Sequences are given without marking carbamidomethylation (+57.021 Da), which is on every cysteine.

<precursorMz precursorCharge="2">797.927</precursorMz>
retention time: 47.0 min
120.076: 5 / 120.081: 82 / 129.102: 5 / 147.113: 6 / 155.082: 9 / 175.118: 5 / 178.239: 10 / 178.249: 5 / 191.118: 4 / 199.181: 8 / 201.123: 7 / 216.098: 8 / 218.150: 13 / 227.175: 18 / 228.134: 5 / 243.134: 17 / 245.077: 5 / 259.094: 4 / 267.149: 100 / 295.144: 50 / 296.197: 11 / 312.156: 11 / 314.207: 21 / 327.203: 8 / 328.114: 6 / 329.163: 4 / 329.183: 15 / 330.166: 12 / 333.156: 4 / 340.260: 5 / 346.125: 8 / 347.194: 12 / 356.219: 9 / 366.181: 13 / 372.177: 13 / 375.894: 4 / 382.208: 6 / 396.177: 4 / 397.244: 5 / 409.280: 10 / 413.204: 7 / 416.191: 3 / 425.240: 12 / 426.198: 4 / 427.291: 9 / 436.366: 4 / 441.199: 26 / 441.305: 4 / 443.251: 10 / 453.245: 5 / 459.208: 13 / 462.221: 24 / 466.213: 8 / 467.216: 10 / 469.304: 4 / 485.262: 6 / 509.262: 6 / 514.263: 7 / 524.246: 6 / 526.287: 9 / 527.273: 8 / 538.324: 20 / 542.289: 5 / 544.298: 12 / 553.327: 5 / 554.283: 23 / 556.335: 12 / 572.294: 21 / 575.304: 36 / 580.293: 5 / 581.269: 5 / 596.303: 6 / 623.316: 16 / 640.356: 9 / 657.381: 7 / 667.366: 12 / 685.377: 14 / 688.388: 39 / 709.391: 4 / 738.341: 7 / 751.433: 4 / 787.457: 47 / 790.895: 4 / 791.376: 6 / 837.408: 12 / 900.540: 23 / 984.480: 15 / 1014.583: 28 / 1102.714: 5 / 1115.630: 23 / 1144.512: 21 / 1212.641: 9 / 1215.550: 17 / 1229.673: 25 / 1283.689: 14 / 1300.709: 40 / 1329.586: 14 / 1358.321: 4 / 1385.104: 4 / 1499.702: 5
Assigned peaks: y1 +K (147.113), y2 +A (218.150), y3 +E (347.194), y4 +D (462.221), y5 +L (575.304), y6 +I (688.388), y7 +V (787.457), y8 +L (900.540), y9 +N (1014.583), y10 +T (1115.630), y11 +N (1229.673), y12 +A (1300.709), b2 +FF (295.144), b3 +A (366.181), b5 +NT (581.269), y1-H2O (129.102), y2-NH3 (201.123), y3-H2O (329.183), y3-NH3 (330.166), y11-NH3 (1212.641), y12-NH3 (1283.689), b7-NH3 (791.376), a2 (267.149), internal-IL-CO (199.181), internal-NT (216.098), internal-IL (227.175), internal-NL (228.134), internal-DE (245.077), internal-NLV (327.203), internal-FAN (333.156), imm(F) (120.081)
Leading candidate: FFANTNLVILDEAK
Match probability: 99%
Calculated monoisotopic mass: 1593.8403 Da
Matched intensity: 53%
Bond coverage: 12 of 13
Order not fixed by the main ion series: none

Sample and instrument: The sample derives from Prevotella intermedia ATCC 25611 = DSM 20706. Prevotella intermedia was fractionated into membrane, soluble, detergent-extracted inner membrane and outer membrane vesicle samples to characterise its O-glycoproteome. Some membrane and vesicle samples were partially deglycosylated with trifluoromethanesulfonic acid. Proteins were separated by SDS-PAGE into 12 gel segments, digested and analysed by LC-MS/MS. Experimental condition: strain: ATCC 25611. For digestion, trypsin was used. Setup: Orbitrap Fusion Lumos, HCD.